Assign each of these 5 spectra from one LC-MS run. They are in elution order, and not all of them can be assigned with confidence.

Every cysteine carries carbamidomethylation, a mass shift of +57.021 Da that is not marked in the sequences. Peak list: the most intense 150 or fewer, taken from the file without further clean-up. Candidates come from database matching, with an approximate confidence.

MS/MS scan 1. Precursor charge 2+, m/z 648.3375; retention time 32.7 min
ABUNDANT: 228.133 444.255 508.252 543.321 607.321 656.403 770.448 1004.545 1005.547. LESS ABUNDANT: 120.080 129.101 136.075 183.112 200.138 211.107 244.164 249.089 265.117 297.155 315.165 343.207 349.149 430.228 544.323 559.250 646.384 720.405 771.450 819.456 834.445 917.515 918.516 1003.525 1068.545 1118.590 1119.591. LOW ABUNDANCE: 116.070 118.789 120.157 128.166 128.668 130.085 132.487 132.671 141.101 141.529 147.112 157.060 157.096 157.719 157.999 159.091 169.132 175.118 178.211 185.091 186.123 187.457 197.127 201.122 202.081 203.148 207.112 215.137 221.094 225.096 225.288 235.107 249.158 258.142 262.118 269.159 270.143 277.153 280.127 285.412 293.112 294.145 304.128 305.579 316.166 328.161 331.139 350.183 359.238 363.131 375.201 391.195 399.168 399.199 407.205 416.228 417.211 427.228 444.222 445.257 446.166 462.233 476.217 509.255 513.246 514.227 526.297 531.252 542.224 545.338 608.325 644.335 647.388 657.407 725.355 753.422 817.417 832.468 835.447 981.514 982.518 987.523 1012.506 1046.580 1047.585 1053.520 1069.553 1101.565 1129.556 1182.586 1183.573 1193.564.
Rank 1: INSFNLVTGM[+15.9949]R[+28.0313] (high)
Mass error: -7.6 ppm | Measured neutral mass: 1294.660 Da
Interpreted peaks: y1 (203.148), y2 (350.183), y3 (407.205), y4 (508.252), y5 (607.321), y6 (720.405), y7 (834.445), y8 (981.514), y9 (1068.545), y10 (1182.586), b2 (228.133), b3 (315.165), b4 (462.233), y1-NH3 (186.123), y3-CH4SO (343.207), y4-CH4SO (444.255), y5-CH4SO (543.321), y6-CH4SO (656.403), y7-CH4SO (770.448), y7-NH3 (817.417), y8-CH4SO (917.515), y9-CH4SO (1004.545), y10-CH4SO (1118.590), b2-NH3 (211.107), b3-H2O (297.155), b4-H2O (444.222), b5-NH3 (559.250), a2 (200.138), int. VTG (258.142), int. NSF-H2O (331.139), int. NSF (349.149), int. FNL (375.201), imm F (120.080), b3 13C (316.166), y4-CH4SO 13C (445.257), y4 13C (509.255), y5-CH4SO 13C (544.323), y5 13C (608.325), y6-CH4SO 13C (657.407), y7-CH4SO 13C (771.450), y7 13C (835.447), y8-CH4SO 13C (918.516), y8 13C (982.518), y9-CH4SO 13C (1005.547), y9 13C (1069.553), y10-CH4SO 13C (1119.591)

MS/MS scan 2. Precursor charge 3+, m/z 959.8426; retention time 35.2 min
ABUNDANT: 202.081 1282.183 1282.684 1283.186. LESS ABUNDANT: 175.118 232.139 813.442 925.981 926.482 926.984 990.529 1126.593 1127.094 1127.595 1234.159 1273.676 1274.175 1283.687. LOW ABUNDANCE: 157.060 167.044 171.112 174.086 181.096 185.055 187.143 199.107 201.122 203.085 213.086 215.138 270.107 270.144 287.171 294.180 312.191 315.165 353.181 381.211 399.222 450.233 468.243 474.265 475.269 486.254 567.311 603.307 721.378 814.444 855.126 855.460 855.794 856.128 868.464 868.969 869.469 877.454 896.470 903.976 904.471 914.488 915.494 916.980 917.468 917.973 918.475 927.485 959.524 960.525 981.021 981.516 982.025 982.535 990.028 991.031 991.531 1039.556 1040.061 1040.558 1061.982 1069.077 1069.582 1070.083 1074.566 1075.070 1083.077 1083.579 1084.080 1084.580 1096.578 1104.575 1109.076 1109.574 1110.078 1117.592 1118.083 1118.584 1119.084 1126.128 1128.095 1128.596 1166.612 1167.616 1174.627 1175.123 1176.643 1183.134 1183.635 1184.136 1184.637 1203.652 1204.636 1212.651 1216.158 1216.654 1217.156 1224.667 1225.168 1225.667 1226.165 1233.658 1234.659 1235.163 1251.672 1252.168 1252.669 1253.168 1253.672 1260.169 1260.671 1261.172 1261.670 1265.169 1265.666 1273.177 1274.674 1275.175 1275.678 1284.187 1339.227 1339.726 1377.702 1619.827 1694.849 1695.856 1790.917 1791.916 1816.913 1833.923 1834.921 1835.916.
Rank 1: SNIPTISSVKPYTP[+15.9949]LELEGRDLYIR (low); else SNIPTISSVKP[+15.9949]YTPLELEGRDLYIR (very low)
Measured neutral mass: 2876.506 Da
Interpreted peaks (first sequence): y1 (175.118), y14++ (877.454), y15++ (925.981), y16++ (990.028), y17++ (1039.556), y18++ (1083.077), y19++ (1126.593), y20++ (1183.134), y21++ (1233.658), y22++ (1282.183), y22+++ (855.126), b2 (202.081), b3 (315.165), y9-NH3 (1117.592), y15-NH3 (1833.923), y15-H2O++ (916.980), y15-NH3++ (917.468), y16-H2O++ (981.021), y16-NH3++ (981.516), y18-NH3++ (1074.566), y19-NH3++ (1118.083), y20-NH3++ (1174.627), y22-H2O++ (1273.177), b2-NH3 (185.055), a2 (174.086), a3 (287.171), int. PT-CO (171.112), int. PT-H2O (181.096), int. TI-CO (187.143), int. PT (199.107), int. IS (201.122), int. TI (215.138), int. IPT-H2O (294.180), int. IPT (312.191), int. PTIS (399.222), int. PTISS (486.254), b2 13C (203.085), y22+++ 13C (855.460), y22+++ 13C2 (855.794), y22+++ 13C3 (856.128), y15-NH3++ 13C (917.973), y15-NH3++ 13C2 (918.475), y15++ 13C (926.482), y15++ 13C2 (926.984), y15++ 13C3 (927.485), y16-NH3++ 13C (982.025), y16-NH3++ 13C2 (982.535), y16++ 13C (990.529), y16++ 13C2 (991.031), y16++ 13C3 (991.531), y17++ 13C (1040.061), y17++ 13C2 (1040.558), y18-NH3++ 13C (1075.070), y18++ 13C (1083.579), y18++ 13C2 (1084.080), y18++ 13C3 (1084.580), y19-NH3++ 13C (1118.584), y19-NH3++ 13C2 (1119.084), y19++ 13C (1127.094), y19++ 13C2 (1127.595), y19++ 13C3 (1128.095), y20-NH3++ 13C (1175.123), y20++ 13C (1183.635), y20++ 13C2 (1184.136), y20++ 13C3 (1184.637), y21++ 13C (1234.159), y21++ 13C2 (1234.659), y21++ 13C3 (1235.163), y22-H2O++ 13C (1273.676), y22-H2O++ 13C2 (1274.175), y22-H2O++ 13C3 (1274.674), y22++ 13C (1282.684), y22++ 13C2 (1283.186), y22++ 13C3 (1283.687), y15-NH3 13C (1834.921), y15-NH3 13C2 (1835.916)

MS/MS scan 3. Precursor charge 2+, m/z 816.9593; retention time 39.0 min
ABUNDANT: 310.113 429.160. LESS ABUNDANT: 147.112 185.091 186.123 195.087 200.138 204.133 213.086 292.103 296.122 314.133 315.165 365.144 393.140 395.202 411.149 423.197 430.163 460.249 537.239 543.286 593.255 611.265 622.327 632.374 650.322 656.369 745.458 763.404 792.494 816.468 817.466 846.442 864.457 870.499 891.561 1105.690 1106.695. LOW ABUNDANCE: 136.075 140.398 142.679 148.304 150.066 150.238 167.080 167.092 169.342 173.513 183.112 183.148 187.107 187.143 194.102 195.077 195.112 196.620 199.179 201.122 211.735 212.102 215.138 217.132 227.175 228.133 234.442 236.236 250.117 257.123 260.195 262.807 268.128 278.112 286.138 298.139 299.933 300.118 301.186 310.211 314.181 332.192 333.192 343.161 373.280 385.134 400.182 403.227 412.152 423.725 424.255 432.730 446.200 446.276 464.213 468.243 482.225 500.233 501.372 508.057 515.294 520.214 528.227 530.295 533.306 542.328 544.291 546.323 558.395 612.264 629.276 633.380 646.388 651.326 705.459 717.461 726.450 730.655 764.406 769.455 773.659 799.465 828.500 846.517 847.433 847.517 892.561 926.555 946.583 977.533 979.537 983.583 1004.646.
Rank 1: [+26.0157]-EGTDVTIVSFGKIIK (high)
Mass error: -5.7 ppm | Measured neutral mass: 1631.904 Da
Interpreted peaks: y1 (147.112), y2 (260.195), y3 (373.280), y4 (501.372), y5 (558.395), y6 (705.459), y7 (792.494), y8 (891.561), y9 (1004.646), y10 (1105.690), b2 (213.086), b3 (314.133), b4 (429.160), b5 (528.227), b6 (629.276), b2-H2O (195.077), b3-H2O (296.122), b4-H2O (411.149), b6-H2O (611.265), a2 (185.091), a3 (286.138), a5 (500.233), int. FGK (333.192), int. FGKI (446.276), b4-H2O 13C (412.152), b4 13C (430.163), b6-H2O 13C (612.264), y8 13C (892.561), y10 13C (1106.695)

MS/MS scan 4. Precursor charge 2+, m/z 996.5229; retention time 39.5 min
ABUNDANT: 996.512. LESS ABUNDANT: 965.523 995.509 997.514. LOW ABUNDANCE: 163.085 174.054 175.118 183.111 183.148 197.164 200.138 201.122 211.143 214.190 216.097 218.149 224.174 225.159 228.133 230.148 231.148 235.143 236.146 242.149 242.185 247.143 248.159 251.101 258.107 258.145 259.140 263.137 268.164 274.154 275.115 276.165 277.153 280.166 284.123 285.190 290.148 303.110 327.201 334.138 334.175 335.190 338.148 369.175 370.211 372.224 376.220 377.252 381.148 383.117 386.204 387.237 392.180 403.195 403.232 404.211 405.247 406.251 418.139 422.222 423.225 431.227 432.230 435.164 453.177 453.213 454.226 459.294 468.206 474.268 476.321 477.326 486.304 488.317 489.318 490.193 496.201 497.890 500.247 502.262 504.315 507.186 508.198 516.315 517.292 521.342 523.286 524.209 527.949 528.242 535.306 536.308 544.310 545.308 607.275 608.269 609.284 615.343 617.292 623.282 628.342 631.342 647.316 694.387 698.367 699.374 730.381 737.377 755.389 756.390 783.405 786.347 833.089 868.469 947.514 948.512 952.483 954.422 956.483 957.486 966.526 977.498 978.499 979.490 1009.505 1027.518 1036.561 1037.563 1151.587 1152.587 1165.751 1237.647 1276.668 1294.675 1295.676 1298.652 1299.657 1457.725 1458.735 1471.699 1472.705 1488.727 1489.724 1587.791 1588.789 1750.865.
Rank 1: KLYVW[+3.9949]FDAPIGYISSTK (high)
Mass error: -4.6 ppm | Measured neutral mass: 1991.031 Da
Interpreted peaks: y2 (248.159), y3 (335.190), y4 (422.222), y5 (535.306), y6 (698.367), y7 (755.389), y8 (868.469), y9 (965.523), y10 (1036.561), y11 (1151.587), y12 (1298.652), y13 (1488.727), y14 (1587.791), y15 (1750.865), b2 (242.185), b3 (405.247), b4 (504.315), b5 (694.387), b7 (956.483), b8 (1027.518), b10 (1237.647), b11 (1294.675), b12 (1457.725), y2-H2O (230.148), y4-H2O (404.211), y5-H2O (517.292), y7-H2O (737.377), y9-H2O (947.514), y13-NH3 (1471.699), b2-H2O (224.174), b2-NH3 (225.159), b3-H2O (387.237), b4-H2O (486.304), b8-H2O (1009.505), b11-H2O (1276.668), a2 (214.190), a3 (377.252), a4 (476.321), int. IS-H2O (183.111), int. PI-CO (183.148), int. IS (201.122), int. PI (211.143), int. YV-CO (235.143), int. YV (263.137), int. PIG (268.164), int. LY (277.153), int. DAP (284.123), int. VW[+3.9949] (290.148), int. FDA (334.138), int. IGY (334.175), int. W[+3.9949]F (338.148), int. LYV (376.220), int. PIGY (431.227), int. W[+3.9949]FD (453.177), int. YVW[+3.9949] (453.213), int. W[+3.9949]FDA (524.209), int. PIGYI (544.310), int. PIGYIS (631.342), int. YV-CO 13C (236.146), b3 13C (406.251), y4 13C (423.225), int. PIGY 13C (432.230), a4 13C (477.326), y5 13C (536.308), y6 13C (699.374), y7 13C (756.390), y9-H2O 13C (948.512), b7 13C (957.486), y9 13C (966.526), y10 13C (1037.563), y11 13C (1152.587), b11 13C (1295.676), y12 13C (1299.657), b12 13C (1458.735), y13-NH3 13C (1472.705), y13 13C (1489.724), y14 13C (1588.789)

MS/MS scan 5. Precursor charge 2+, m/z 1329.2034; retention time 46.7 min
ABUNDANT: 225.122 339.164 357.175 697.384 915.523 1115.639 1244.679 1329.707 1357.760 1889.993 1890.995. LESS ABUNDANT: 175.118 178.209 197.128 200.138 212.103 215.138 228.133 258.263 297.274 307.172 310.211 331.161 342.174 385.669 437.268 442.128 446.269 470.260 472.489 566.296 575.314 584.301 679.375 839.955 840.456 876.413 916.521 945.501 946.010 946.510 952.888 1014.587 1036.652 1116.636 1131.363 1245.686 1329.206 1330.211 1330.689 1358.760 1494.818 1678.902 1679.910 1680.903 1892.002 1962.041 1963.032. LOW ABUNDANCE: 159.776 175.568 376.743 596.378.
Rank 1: [+42.0106]-SININLAPNPSHLETVGAVIEGITR (high)
Mass error: -9.8 ppm | Measured neutral mass: 2656.392 Da
Interpreted peaks: y1 (175.118), y4 (446.269), y5 (575.314), y9 (915.523), y10 (1014.587), y11 (1115.639), y12 (1244.679), y13 (1357.760), y14 (1494.818), y16 (1678.902), y16++ (839.955), y18 (1889.993), y18++ (945.501), b3 (357.175), b4 (470.260), b5 (584.301), b6 (697.384), b2-H2O (225.122), b3-H2O (339.164), b5-H2O (566.296), a2 (215.138), p++ (1329.206), int. IN-CO (200.138), int. PN (212.103), int. IN (228.133), int. NIN (342.174), y16++ 13C (840.456), y9 13C (916.521), y18++ 13C (946.010), y18++ 13C2 (946.510), y11 13C (1116.636), y12 13C (1245.686), y13 13C (1358.760), y16 13C (1679.910), y16 13C2 (1680.903), y18 13C (1890.995), y18 13C2 (1892.002)

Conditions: The sample was obtained from Flavobacterium johnsoniae UW101. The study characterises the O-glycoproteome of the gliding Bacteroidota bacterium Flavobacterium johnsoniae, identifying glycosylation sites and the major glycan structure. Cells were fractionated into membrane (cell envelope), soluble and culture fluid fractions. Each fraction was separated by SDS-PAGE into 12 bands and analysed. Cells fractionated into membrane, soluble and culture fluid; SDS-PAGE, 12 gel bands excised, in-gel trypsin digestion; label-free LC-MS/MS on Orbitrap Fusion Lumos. Protein digestion was performed with trypsin. Run on Orbitrap Fusion Lumos.